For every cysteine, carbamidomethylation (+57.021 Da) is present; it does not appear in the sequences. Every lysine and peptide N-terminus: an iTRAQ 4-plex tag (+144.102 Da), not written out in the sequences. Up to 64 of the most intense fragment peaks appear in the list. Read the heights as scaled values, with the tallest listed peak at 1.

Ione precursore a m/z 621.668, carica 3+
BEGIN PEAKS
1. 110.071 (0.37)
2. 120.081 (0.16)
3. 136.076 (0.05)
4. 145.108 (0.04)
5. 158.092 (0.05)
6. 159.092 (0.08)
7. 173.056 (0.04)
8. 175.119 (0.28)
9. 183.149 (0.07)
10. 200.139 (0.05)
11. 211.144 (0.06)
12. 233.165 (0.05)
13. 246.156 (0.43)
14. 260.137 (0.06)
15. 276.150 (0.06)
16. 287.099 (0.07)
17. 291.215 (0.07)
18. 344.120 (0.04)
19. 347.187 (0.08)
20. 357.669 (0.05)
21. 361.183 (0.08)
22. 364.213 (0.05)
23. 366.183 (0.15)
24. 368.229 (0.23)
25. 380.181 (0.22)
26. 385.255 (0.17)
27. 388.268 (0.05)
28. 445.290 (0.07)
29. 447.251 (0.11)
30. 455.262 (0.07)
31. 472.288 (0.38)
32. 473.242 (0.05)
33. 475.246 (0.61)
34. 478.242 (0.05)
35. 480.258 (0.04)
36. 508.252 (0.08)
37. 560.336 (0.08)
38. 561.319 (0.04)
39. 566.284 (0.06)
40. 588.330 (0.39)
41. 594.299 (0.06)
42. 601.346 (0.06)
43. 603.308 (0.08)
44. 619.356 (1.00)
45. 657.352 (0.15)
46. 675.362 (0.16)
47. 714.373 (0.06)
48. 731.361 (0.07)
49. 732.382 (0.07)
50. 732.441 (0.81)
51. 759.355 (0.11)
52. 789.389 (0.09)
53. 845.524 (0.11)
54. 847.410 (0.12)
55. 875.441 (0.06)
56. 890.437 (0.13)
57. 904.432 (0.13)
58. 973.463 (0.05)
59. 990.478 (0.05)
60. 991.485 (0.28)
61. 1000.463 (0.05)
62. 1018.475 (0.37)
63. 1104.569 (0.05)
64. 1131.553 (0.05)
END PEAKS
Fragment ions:
- y1 +R, 175.119
- y3 +PI, 385.255
- y4 +S, 472.288
- y5 +F, 619.356
- y6 +L, 732.441
- y7 +I, 845.524
- b1 +M, 276.150
- b2 +A, 347.187
- b3 +Q, 475.246
- b4 +L, 588.330
- b5 +S, 675.362
- b6 +G, 732.382
- b7 +N[+0.9840], 847.410
- b8 +G, 904.432
- b9 +N, 1018.475
- b10 +I, 1131.553
- y1-NH3, 158.092
- y3-NH3, 368.229
- y4-NH3, 455.262
- y5-H2O, 601.346
- b5-H2O, 657.352
- b6-H2O, 714.373
- b9-H2O, 1000.463
- a3, 447.251
- a4, 560.336
- a9, 990.478
- int GN[+0.9840], 173.056
- int PI-CO, 183.149
- int PI, 211.144
- int N[+0.9840]GN, 287.099
- int GN[+0.9840]GN, 344.120
- immonium F, 120.081
- whole tag, 145.108
Proposed sequence: MAQLSGN[+0.9840]GNILFSPIR
Confidence: 99%
Chemical formula: C79[13C]3H135N22[15N]O24S | Calculated mass: 1861.9842 Da | Bonds covered: 14 of 15 | Protein: Alpha-1-antitrypsin 1-6 (Serpina1f, Q9DCQ7) | Position in protein: 59-74 | Taxon: Mus musculus | Neutral mass: 1861.982 Da | Order taken from the database: P14-I15

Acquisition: Organism(s): Mus musculus. Experimental condition: material: sperm; itraq mix: Cmtm4 knockout and wild type. The proteins had been digested by trypsin. Data were collected on Q Exactive.